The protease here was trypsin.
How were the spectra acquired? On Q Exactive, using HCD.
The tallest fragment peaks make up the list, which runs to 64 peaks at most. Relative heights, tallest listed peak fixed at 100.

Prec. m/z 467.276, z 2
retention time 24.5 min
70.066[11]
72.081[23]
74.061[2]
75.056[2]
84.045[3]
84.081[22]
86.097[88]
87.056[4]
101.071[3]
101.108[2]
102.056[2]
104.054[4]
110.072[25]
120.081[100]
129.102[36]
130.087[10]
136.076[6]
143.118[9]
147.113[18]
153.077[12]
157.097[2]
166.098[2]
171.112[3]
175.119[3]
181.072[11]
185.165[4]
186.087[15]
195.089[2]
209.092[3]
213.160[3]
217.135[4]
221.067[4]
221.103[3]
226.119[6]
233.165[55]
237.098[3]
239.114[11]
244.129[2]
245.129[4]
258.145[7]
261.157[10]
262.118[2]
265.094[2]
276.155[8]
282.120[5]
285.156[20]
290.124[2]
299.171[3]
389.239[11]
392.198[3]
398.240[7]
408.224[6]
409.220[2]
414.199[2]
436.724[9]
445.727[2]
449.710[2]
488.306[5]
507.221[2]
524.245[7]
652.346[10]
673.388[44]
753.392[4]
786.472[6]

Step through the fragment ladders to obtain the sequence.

Neutral precursor mass: 932.537 Da, from m/z 467.276 at charge 2+.

Here is the y series, read from the C-terminus and starting from water plus a proton (19.018):
y1 147.113: +128.095 = K
y2 276.155: +129.042 = E
y3 389.239: +113.084 = L/I
y4 488.306: +99.067 = V
y6 673.388: +185.082 = a mass that would fit A + N, or G + Q
y7 786.472: +113.084 = L/I
Final y -> MH+: 147.07 = F

That gives FL<185.082>VLEK; these steps do not settle the rest. L stands for leucine or isoleucine, which have the same mass.

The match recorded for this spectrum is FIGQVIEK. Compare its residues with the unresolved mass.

185.082: GQ, 185.080 by calculation
The whole peptide comes to 932.533 Da, against 932.537 measured.

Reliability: 99%
Peak labels: 147.113 [y1]; 276.155 [y2]; 389.239 [y3]; 488.306 [y4]; 673.388 [y6]; 786.472 [y7]; 261.157 [b2]; 129.102 [y1-H2O]; 130.087 [y1-NH3]; 258.145 [y2-H2O]; 233.165 [a2]; 143.118 [int. IG-CO]; 171.112 [int. IG]; 185.165 [int. VI-CO]; 186.087 [int. GQ]; 213.160 [int. VI]; 285.156 [int. GQV]; 299.171 [int. IGQ]; 398.240 [int. IGQV]; 72.081 [imm V]; 84.045 [imm E-H2O]; 84.081 [imm K-NH3]; 86.097 [imm L/I]; 101.071 [imm Q]; 101.108 [imm K]; 102.056 [imm E]; 120.081 [imm F]